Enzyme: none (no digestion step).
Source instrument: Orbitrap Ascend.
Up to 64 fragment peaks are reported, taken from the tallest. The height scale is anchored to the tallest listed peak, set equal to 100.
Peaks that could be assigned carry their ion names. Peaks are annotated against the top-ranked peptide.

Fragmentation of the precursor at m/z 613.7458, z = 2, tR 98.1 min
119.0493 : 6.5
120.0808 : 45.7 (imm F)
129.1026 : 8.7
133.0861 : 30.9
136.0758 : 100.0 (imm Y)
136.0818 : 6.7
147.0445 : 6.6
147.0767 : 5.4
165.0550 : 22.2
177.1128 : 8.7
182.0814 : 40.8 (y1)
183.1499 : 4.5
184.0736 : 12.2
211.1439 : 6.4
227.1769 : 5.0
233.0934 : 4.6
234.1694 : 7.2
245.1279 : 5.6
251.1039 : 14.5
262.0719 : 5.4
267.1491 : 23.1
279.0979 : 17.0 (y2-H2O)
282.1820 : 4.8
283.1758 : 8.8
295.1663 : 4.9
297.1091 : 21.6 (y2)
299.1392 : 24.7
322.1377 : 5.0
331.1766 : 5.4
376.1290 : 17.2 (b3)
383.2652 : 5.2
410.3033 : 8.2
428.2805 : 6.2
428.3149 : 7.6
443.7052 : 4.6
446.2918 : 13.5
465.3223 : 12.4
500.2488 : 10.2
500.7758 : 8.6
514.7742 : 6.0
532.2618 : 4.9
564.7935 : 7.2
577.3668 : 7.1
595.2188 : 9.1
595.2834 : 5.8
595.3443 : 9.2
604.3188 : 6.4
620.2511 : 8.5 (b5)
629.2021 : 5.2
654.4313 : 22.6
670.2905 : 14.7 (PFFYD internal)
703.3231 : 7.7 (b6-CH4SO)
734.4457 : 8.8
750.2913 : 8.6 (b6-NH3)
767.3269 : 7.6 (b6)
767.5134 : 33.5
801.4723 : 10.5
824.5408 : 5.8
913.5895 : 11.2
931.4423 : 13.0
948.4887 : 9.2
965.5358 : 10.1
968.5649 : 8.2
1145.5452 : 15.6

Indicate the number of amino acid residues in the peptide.
The peptide has 9 residues.

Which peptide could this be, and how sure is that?
NNM[Oxidation]PFFYDY
Match confidence: secure

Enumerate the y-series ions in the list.
y1 and y2.

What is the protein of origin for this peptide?
Probable E3 ubiquitin-protein ligase HECTD4 (HECTD4, Q9Y4D8), residues 982 to 990.

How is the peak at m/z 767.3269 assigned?
The identity of the m/z 767.3269 peak is b6: the first 6 residues (NNMPFF), charge 1+.

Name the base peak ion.
m/z 136.0758 is labelled imm Y, which refers to the immonium ion of tyrosine.